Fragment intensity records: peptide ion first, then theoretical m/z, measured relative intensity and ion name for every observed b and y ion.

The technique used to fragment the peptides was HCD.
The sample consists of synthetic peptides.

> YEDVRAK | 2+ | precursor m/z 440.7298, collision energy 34
218.150: 4 y2
237.163: 1 y4++
293.113: 12 b2
294.677: 2 y5++
359.198: 3 y6++
374.251: 9 y3
408.140: 4 b3
473.319: 92 y4
588.346: 100 y5
663.310: 3 b5
717.389: 67 y6

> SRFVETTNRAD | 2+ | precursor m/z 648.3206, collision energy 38
244.140: 47 b2
475.226: 19 y4
546.283: 100 b9++
619.320: 39 b5
677.321: 53 y6
720.367: 25 b6
806.364: 72 y7
821.415: 27 b7
905.432: 49 y8
1052.501: 92 y9

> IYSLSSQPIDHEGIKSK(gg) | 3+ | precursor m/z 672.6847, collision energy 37
261.156: 49 y1
277.155: 48 b2
348.188: 67 y2
364.187: 18 b3
476.283: 45 y3
564.303: 10 b5
619.330: 59 y10++
646.388: 31 y5
714.344: 44 b13++
726.876: 10 y12++
770.392: 22 y13++
770.886: 9 b14++
775.431: 19 y6
912.490: 55 y7
1027.517: 39 y8
1140.601: 12 y9
1237.654: 100 y10
1539.776: 9 y13

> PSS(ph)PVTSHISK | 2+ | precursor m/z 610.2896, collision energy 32
147.113: 21 y1
185.092: 22 b2
234.145: 55 y2
347.229: 19 y3
352.090: 63 b3
434.748: 29 y8++
437.179: 23 b8++
484.288: 12 y4
493.721: 6 b9++
518.247: 5 y9++
537.237: 8 b10++
548.212: 9 b5
571.320: 19 y5
672.367: 67 y6
771.436: 20 y7
868.489: 100 y8
873.350: 13 b8
986.434: 9 b9
1035.487: 7 y9
1122.519: 12 y10

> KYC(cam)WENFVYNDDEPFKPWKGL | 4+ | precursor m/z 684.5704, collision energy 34
132.102: 11 y1
189.123: 10 y2
292.166: 9 b2
300.679: 3 y5++
317.218: 55 y3
319.641: 3 b4++
384.163: 5 b5++
441.184: 8 b6++
452.196: 23 b3
486.787: 26 y8++
503.298: 9 y4
514.718: 24 b7++
536.928: 6 y13+++
551.308: 6 y9++
600.350: 100 y5
608.822: 16 y10++
638.276: 28 b4
666.335: 23 y11++
723.357: 51 y12++
728.445: 21 y6
767.318: 24 b5
804.888: 90 y13++
854.422: 12 y14++
875.514: 5 y7
881.361: 69 b6
882.354: 34 b13++
972.567: 56 y8
1028.429: 61 b7
1101.609: 6 y9
1127.498: 10 b8
1216.636: 5 y10
1331.663: 5 y11

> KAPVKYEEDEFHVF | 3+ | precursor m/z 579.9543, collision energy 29
166.086: 47 y1
200.139: 22 b2
265.155: 20 y2
344.213: 2 b6++
396.261: 3 b4
397.179: 1 y6++
402.214: 10 y3
473.256: 2 b8++
524.355: 4 b5
530.769: 3 b9++
549.282: 9 y4
595.290: 3 b10++
668.825: 9 b11++
671.801: 18 y10++
678.325: 10 y5
721.335: 4 y11++
737.354: 25 b12++
769.862: 100 y12++
793.352: 9 y6
805.380: 36 y13++
922.394: 8 y7
1051.437: 8 y8
1214.500: 8 y9
1336.642: 2 b11
1342.595: 2 y10

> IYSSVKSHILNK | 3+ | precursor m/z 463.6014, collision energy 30
147.113: 19 y1
261.156: 37 y2
277.155: 13 b2
312.695: 1 y5++
356.211: 2 y6++
374.240: 24 y3
420.259: 10 y7++
469.793: 13 y8++
487.324: 11 y4
508.282: 3 b9++
513.309: 20 y9++
556.825: 100 y10++
624.383: 9 y5
638.356: 58 y11++
711.415: 37 y6
839.510: 23 y7
902.473: 6 b8
938.578: 5 y8
1015.557: 7 b9
1025.610: 5 y9
1112.642: 2 y10

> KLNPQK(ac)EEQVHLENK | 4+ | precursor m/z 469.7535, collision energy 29
147.113: 33 y1
227.145: 9 b4++
242.186: 11 b2
251.154: 8 b6+++
261.156: 52 y2
291.174: 2 b5++
320.674: 20 y5++
356.229: 100 b3
370.208: 3 y6++
376.227: 18 b6++
390.198: 22 y3
432.558: 8 y10+++
434.238: 4 y7++
453.282: 10 b4
498.759: 35 y8++
503.282: 44 y4
507.595: 98 y12+++
563.280: 66 y9++
581.341: 49 b5
583.304: 3 y14+++
640.341: 72 y5
648.333: 91 y10++
712.362: 3 y11++
739.410: 24 y6
751.446: 8 b6
867.468: 11 y7
996.511: 15 y8
1125.553: 8 y9

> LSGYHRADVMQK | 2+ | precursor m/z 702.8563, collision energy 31
147.113: 42 y1
201.123: 11 b2
258.145: 62 b3
275.171: 39 y2
393.206: 11 b7++
406.212: 34 y3
450.720: 36 b8++
492.756: 10 y8++
500.254: 43 b9++
505.280: 47 y4
558.267: 8 b5
565.774: 31 b10++
574.287: 39 y9++
602.798: 33 y10++
620.307: 6 y5
629.803: 74 b11++
646.314: 47 y11++
691.344: 6 y6
714.368: 11 b6
785.405: 5 b7
847.445: 15 y7
900.432: 100 b8
984.504: 17 y8
999.501: 52 b9
1130.541: 95 b10
1147.568: 5 y9
1204.589: 12 y10
1258.600: 40 b11
1291.621: 3 y11

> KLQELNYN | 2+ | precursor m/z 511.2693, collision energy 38
133.061: 82 y1
242.186: 18 b2
296.124: 18 y2
370.245: 47 b3
499.287: 88 b4
612.372: 59 b5
726.414: 100 b6

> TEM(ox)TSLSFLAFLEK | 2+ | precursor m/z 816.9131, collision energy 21
147.113: 9 y1
231.098: 21 b2
276.155: 18 y2
378.133: 24 b3
389.239: 29 y3
479.181: 21 b4
536.308: 35 y4
566.213: 19 b5
607.345: 31 y5
679.297: 20 b6
701.868: 100 y12++
720.429: 20 y6
766.329: 10 b7
867.497: 30 y7
913.397: 5 b8
954.529: 83 y8
1026.481: 7 b9
1067.614: 40 y9
1097.518: 12 b10
1154.646: 31 y10
1244.587: 7 b11
1255.693: 32 y11
1357.671: 4 b12
1402.729: 16 y12
1486.713: 3 b13

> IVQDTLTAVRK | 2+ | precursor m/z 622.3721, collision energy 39
147.113: 72 y1
213.160: 19 b2
303.214: 10 y2
402.282: 13 y3
473.319: 28 y4
574.367: 65 y5
687.451: 36 y6
788.499: 69 y7
903.526: 100 y8
1031.584: 96 y9
1130.653: 17 y10

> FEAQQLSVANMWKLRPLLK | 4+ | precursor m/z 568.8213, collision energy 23
277.118: 36 b2
457.276: 4 y11+++
519.310: 11 y13+++
557.004: 4 y14+++
604.273: 25 b5
642.377: 7 y16+++
649.892: 11 y10++
666.056: 100 y17+++
685.410: 25 y11++
709.070: 14 y18+++
709.391: 18 b18+++
734.945: 25 y12++
778.461: 61 y13++
804.389: 4 b7
835.003: 11 y14++
899.032: 18 y15++